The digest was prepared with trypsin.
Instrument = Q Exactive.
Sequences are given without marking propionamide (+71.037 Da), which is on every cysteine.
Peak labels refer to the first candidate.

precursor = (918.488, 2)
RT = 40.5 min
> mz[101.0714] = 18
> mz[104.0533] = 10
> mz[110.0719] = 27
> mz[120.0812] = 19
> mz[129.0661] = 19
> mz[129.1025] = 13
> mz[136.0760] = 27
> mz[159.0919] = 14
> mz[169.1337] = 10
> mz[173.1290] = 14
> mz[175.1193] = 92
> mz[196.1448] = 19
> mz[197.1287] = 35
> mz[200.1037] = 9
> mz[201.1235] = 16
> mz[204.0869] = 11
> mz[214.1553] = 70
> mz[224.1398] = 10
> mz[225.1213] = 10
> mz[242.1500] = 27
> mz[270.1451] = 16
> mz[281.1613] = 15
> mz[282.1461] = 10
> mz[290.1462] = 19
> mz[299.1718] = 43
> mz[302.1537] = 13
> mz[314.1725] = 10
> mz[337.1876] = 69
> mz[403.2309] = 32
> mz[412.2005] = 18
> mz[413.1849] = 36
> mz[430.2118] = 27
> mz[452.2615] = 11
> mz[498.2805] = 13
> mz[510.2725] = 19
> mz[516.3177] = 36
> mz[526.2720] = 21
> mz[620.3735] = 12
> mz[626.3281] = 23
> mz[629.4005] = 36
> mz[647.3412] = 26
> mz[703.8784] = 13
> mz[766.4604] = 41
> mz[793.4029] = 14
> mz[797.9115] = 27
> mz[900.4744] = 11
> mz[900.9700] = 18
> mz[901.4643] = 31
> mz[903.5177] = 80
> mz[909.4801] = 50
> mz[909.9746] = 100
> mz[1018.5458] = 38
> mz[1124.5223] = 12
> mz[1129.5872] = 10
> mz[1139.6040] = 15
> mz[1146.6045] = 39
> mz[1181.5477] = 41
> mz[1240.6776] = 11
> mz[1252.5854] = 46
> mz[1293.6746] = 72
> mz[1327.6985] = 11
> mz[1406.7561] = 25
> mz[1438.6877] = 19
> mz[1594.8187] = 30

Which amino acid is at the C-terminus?
That is arginine (R).

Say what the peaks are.
101.0714	a_1
104.0533	imm(M)
110.0719	imm(H)
120.0812	imm(F)
175.1193	y_1
214.1553	a_2
224.1398	b_2-H2O
225.1213	b_2-NH3
242.1500	b_2
281.1613	b_3-H2O
282.1461	b_3-NH3
290.1462	y_2
299.1718	b_3
302.1537	int. IGM
403.2309	y_3
412.2005	b_4-H2O
413.1849	b_4-NH3
430.2118	b_4
452.2615	y_7++
516.3177	y_4
526.2720	b_5-NH3
629.4005	y_5
647.3412	y_10++
703.8784	y_11++
766.4604	y_6
797.9115	y_13++
903.5177	y_7
909.4801	parent-H2O++
909.9746	parent-NH3++
1018.5458	y_8
1129.5872	y_9-NH3
1146.6045	y_9
1293.6746	y_10
1406.7561	y_11
1594.8187	y_13

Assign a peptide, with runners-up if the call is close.
QIGMIFQDHHLLLDR (near certain)

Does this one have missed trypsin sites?
The peptide contains none.